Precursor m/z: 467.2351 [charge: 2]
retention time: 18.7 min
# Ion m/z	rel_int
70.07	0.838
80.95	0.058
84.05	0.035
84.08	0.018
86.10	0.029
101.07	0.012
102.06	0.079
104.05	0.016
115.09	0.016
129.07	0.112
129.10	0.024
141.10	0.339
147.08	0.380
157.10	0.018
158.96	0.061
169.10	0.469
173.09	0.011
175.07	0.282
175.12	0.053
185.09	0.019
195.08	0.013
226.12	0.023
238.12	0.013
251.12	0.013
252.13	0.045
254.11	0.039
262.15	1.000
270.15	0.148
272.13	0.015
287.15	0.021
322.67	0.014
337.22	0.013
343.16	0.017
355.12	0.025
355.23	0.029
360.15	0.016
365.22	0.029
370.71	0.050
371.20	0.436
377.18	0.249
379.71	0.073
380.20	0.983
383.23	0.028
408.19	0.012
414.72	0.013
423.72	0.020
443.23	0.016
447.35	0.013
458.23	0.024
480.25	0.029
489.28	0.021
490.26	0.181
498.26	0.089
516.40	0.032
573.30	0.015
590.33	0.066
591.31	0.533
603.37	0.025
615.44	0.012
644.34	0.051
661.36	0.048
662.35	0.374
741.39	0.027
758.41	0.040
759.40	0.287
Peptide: unassigned
Precursor neutral mass: 932.456 Da

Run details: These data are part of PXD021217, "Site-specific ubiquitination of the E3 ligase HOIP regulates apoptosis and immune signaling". The sample derives from Homo sapiens. Sample details: strain: HEK293T; material: cells; extract: GST-linear TUBE pulldown, in-gel tryptic digest. Proteolytic enzyme: trypsin. Instrument = Q Exactive; fragmentation = HCD.